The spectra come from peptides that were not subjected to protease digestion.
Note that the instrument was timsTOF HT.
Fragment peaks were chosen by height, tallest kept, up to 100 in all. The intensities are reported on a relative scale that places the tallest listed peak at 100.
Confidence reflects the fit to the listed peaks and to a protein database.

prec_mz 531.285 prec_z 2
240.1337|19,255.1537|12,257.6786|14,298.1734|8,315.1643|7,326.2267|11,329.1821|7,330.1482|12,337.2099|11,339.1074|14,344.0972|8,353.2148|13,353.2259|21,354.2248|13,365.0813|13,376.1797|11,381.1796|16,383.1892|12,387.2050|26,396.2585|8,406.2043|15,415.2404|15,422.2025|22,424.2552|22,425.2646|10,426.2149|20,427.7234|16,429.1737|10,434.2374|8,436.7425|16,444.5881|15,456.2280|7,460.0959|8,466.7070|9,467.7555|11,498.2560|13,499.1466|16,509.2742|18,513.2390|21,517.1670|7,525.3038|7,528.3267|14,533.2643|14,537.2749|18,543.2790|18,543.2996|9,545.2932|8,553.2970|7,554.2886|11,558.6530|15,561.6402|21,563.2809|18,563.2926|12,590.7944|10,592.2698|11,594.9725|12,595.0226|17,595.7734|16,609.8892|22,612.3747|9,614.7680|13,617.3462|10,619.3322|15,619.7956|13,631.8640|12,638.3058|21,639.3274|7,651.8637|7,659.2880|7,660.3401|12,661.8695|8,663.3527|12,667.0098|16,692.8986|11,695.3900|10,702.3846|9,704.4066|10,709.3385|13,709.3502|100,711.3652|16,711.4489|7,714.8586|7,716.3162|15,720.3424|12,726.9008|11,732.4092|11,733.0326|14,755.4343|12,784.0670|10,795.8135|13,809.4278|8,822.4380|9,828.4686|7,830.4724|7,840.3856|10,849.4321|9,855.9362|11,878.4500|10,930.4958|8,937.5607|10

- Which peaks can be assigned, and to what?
  y3 +FSQ at 381.18, y4 +K at 509.27, y5 +E at 638.31, y6 +A at 709.35, y7 +I at 822.44, b2 +(pyro)-QK at 240.13, b3 +I at 353.21, b4 +A at 424.26, b5 +E at 553.30, b7 +KF at 828.47, a4 at 396.26, a5 at 525.30

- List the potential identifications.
  (pyro)-QKIAEKFSQ (prob. 99%)

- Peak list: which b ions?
  b2, b3, b4, b5 and b7.